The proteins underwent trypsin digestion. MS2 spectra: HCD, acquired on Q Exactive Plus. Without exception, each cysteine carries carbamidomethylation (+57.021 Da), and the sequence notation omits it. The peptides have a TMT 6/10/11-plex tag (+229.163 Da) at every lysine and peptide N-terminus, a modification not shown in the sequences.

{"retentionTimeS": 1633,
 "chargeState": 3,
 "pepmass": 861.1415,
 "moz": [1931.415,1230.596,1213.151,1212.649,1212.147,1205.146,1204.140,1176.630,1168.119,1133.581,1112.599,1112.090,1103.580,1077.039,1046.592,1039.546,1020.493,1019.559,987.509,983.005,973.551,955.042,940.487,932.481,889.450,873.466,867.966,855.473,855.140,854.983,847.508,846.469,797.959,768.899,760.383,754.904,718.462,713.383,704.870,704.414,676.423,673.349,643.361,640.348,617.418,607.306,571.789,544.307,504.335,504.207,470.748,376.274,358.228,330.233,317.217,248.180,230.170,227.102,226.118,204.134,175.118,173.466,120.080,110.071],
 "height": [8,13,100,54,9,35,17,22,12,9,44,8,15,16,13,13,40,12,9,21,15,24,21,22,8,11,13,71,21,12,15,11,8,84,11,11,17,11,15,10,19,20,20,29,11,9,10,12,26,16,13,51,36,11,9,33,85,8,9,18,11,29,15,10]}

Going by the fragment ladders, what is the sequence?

With m/z 861.1415 and charge 3+, the precursor has a neutral mass of 2580.403 Da.

In the y series, reading runs from the C-terminus and begins at water plus a proton (19.018):
y1 376.274: +357.256 = K(+229.16)
y2 504.335: +128.061 = Q
y3 617.418: +113.083 = L/I
y4 718.462: +101.044 = T
y5 847.508: +129.046 = E
From the last y ion up to MH+: 1733.90 = an unresolved gap

b series from the N-terminal end, starting value H+ (1.007):
b1 358.228: +357.221 = Q with the terminal +229.16
b2 544.307: +186.079 = W
b3 673.349: +129.042 = E
b4 760.383: +87.034 = S
b5 873.466: +113.083 = L/I
b6 987.509: +114.043 = N
b8 1230.596: +243.087 = a mass that would fit D + Q, or E + N, or G + W

Between the cleavages of b 1230.596 and y 847.508, by the precursor mass: 504.31 = a mass that would fit F + K(+229.16), or K(+229.16) + M(+15.99)

Partial sequence: QWESLN[gap 243.087][gap 504.31]ETLQK. Mass does not tell L from I, so L stands for either.

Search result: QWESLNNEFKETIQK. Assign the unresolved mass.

243.087 Da is NE, whose residues add up to 243.086.
504.31 Da is FK[TMT6plex], whose residues add up to 504.326.
Peptide mass: 2580.416 Da (calculated).

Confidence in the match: confident, 99%
Ions assigned: y1 = 376.274, y2 = 504.335, y3 = 617.418, y4 = 718.462, y5 = 847.508, y7(2+) = 676.423, y9(2+) = 797.959, y10(2+) = 854.983, y12(2+) = 955.042, y13(2+) = 1019.559, y14(2+) = 1112.599, b1 = 358.228, b2 = 544.307, b3 = 673.349, b4 = 760.383, b5 = 873.466, b6 = 987.509, b8 = 1230.596, b10(2+) = 867.966, b11(2+) = 932.481, b12(2+) = 983.005, b13(2+) = 1039.546, b14(2+) = 1103.580, y10-NH3(2+) = 846.469, a1 = 330.233, precursor-H2O(3+) = 855.140, precursor-NH3(3+) = 855.473, imm F = 120.080, intact tag = 230.170